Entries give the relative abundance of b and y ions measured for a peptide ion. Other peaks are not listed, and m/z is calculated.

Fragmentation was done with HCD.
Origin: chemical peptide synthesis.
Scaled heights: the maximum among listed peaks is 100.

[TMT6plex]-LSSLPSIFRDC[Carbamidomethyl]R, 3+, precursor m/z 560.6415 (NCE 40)
175.119	14	y1
303.642	1	y4++
335.150	100	y2
343.254	11	b1
377.177	2	y5++
430.286	13	b2
433.719	1	y6++
450.177	6	y3
517.318	48	b3
525.761	7	y8++
582.303	2	y9++
615.874	4	b9++
625.819	1	y10++
630.402	33	b4
669.335	7	y11++
673.388	22	b10++
727.455	1	b5
814.487	11	b6
927.571	2	b7
1050.515	6	y8
1074.640	1	b8

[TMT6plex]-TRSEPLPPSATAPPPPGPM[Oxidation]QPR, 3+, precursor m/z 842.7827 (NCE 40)
175.119	35	y1
272.172	23	y2
331.218	8	b1
352.200	48	b4++
399.700	39	y7++
400.230	8	y3
400.727	24	b5++
448.226	66	y8++
457.269	40	b6++
487.319	16	b2
496.753	21	y9++
505.795	87	b7++
545.279	16	y10++
554.322	26	b8++
574.351	5	b3
597.838	66	b9++
633.356	45	b10++
683.880	35	b11++
701.340	15	y6
703.394	47	b4
719.399	8	b12++
798.393	42	y7
800.446	16	b5
895.445	32	y8
913.530	100	b6
992.498	19	y9
1089.551	19	y10
1265.705	8	b10
1366.753	26	b11

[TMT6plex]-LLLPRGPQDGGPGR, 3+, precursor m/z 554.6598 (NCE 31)
175.119	13	y1
329.193	2	y3
343.254	9	b1
386.215	2	y4
392.191	5	y8++
411.792	17	b5++
420.702	5	y9++
440.303	5	b6++
443.236	67	y5
456.338	11	b2
547.279	7	y11++
552.858	5	b8++
558.263	7	y6
569.422	24	b3
603.821	5	y12++
610.372	100	b9++
638.882	4	b10++
660.363	17	y13++
667.393	29	b11++
686.322	1	y7
715.919	1	b12++
744.430	22	b13++
783.374	6	y8
840.396	17	y9

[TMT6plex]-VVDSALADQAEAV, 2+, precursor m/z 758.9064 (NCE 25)
118.086	11	y1
189.123	17	y2
318.166	9	y3
329.239	3	b1
389.203	9	y4
428.307	6	b2
517.262	6	y5
543.334	11	b3
630.366	9	b4
701.403	66	b5
814.487	100	b6
885.524	97	b7
1000.551	46	b8
1128.610	37	b9
1199.647	26	b10
1328.690	6	b11

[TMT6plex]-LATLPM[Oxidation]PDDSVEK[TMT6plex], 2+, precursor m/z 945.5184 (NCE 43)
343.254	61	b1
376.276	50	y1
414.291	70	b2
505.318	27	y2
509.766	1	y7++
515.339	100	b3
604.387	11	y3
628.423	30	b4
691.419	30	y4
725.476	3	b5
806.446	13	y5
921.473	2	y6
1018.525	20	y7
1199.618	12	b9

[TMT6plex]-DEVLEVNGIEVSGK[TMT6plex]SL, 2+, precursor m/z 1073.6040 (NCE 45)
345.197	59	b1
474.240	100	b2
573.308	53	b3
576.392	4	y3
633.413	6	y4
686.392	31	b4
720.445	10	y5
815.435	35	b5
819.514	4	y6
914.503	6	b6
948.556	3	y7
1028.546	4	b7
1085.568	4	b8

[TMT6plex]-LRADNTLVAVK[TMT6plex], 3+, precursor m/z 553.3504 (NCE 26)
250.181	2	b2++
273.694	2	y3++
323.228	3	y4++
343.213	67	b4++
376.276	35	y1
400.235	6	b5++
450.759	18	b6++
475.344	38	y2
507.301	69	b7++
546.381	81	y3
556.835	100	b8++
592.353	56	b9++
641.888	22	b10++
645.450	44	y4
685.419	3	b4
758.534	5	y5
859.581	2	y6
900.510	3	b6
973.624	24	y7
1013.594	11	b7
1112.662	3	b8